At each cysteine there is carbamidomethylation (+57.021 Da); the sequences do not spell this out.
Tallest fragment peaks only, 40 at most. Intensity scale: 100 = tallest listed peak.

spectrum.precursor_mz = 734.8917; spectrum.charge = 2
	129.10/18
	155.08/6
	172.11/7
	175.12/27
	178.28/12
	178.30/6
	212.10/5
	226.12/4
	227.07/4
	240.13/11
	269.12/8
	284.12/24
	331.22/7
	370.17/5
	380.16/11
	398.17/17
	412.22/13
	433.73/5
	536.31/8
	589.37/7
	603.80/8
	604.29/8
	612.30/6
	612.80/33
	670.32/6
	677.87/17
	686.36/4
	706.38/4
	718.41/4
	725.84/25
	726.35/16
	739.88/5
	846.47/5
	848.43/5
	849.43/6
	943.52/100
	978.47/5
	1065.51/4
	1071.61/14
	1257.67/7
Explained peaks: 175.12 = y1 +R, 589.37 = y5, 718.41 = y6 +E, 846.47 = y7 +Q, 943.52 = y8 +P, 1071.61 = y9 +K, 536.31 = y9(2+), 1257.67 = y11 +GE, 677.87 = y12(2+) +P, 706.38 = y13(2+) +G, 212.10 = b3 +GGP, 269.12 = b4 +G, 398.17 = b5 +E, 380.16 = b5-H2O, 370.17 = a5, 155.08 = int GP, 226.12 = int PQ, 284.12 = int PGE, 412.22 = int PGEK
Candidate: GGPGEKPQEVLTTR (confidence 99%)
Mods: none | Formula: C62H105N19O22 | Theoretical neutral mass: 1467.7682 Da | Error: +0.5 ppm | Explained intensity: 58% | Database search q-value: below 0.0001 | Protein match: Nuclear pore complex protein Nup50 (Nup50l, Q3V2K7) | Position in protein: 73-86 | Species: Mus musculus

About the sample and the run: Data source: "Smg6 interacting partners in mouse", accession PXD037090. Biological source: Mus musculus. The study asks how the NMD endonuclease SMG6 acts in male germ cells and whether it links to the chromatoid body and the piRNA pathway. Testis lysates from adult mice were immunoprecipitated with anti-SMG6, anti-SMG7 or rabbit IgG control, and the bound proteins were identified by mass spectrometry. Sample conditions: material: chromatoid body from testis; genotype: Smg6 germ-cell conditional knockout (Ngn3-Cre); extract: DDX4 immunoprecipitation (chromatoid body isolation). The protease here was trypsin. Mass spectrometer: LTQ Orbitrap Elite. Fragmentation method: HCD.